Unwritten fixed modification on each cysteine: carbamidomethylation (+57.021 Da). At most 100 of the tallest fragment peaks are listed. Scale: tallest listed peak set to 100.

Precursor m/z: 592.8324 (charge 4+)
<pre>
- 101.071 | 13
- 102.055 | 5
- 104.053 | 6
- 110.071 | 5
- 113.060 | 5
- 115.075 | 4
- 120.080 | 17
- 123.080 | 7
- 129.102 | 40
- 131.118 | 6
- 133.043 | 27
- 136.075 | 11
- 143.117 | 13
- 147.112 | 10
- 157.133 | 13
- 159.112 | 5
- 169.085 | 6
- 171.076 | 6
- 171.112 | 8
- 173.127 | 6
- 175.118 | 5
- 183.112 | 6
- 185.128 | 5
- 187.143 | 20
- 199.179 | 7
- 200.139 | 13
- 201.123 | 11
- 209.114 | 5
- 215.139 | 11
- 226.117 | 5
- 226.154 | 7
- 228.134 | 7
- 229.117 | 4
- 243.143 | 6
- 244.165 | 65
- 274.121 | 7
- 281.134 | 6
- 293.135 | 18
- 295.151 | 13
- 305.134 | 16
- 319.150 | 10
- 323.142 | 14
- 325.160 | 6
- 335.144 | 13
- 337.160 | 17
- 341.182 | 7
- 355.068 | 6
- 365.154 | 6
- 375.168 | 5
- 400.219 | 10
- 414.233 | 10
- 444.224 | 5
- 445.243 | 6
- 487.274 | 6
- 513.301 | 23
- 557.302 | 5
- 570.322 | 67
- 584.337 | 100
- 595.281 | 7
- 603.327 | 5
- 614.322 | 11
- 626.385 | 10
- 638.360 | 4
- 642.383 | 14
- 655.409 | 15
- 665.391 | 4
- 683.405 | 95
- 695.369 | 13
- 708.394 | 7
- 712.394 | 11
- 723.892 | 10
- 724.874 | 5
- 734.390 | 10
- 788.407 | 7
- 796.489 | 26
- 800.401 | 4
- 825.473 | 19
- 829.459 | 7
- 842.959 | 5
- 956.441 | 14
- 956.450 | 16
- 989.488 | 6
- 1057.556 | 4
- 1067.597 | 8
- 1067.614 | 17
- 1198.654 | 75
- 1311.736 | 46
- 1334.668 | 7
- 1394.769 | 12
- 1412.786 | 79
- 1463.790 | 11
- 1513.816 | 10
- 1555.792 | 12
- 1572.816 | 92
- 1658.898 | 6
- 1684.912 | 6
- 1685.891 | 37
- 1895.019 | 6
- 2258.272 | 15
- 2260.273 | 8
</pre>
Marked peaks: y1 at 147.112; y2 at 244.165; y6 at 584.337; y7 at 712.394; y8 at 825.473; y10 at 1067.614; y11 at 1198.654; y11+++ at 400.219; y12 at 1311.736; y13 at 1412.786; y14 at 1572.816; y15 at 1685.891; b2 at 171.112; b4 at 414.233; b6 at 570.322; b7 at 683.405; b8 at 796.489; b10 at 1057.556; y1-H2O at 129.102; y2-H2O at 226.154; y7-NH3 at 695.369; y13-H2O at 1394.769; y14-NH3 at 1555.792; b7-H2O at 665.391; a2 at 143.117; a7 at 655.409; int TL-CO at 187.143; int TL at 215.139; int QP at 226.117; int NK at 243.143; int LC at 274.121; int PGSV at 341.182; int LCT at 375.168; Imm-Q at 101.071; Imm-M at 104.053; Imm-C(cam) at 133.043
Suggested sequence: GLKDGVILCTLMNKLQPGSVPK [0.98]
Modifications: only the fixed ones
Molecular formula: C104H182N28O30S2
Calculated monoisotopic mass: 2367.3018 Da
Precursor error: -0.6 ppm
Bond coverage: 14 of 21
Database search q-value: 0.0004
Source protein: Calponin-2 (Cnn2, Q08093)
Position in protein: 53-74
Protein's organism: Mus musculus
Precursor neutral mass: 2367.300 Da
Residues whose order the peaks leave open: G1-L2, K3-D4, G5-V6, N13-K14, P17-V20

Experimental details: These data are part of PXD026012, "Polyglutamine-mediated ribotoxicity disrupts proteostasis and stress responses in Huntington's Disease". The study's record names Homo sapiens and Mus musculus. The sample: method: HCD, Orbitrap MS/MS peak list (MaxQuant). The digesting enzyme was trypsin. Fragments with a clear isotope pattern were recalculated as singly charged ions.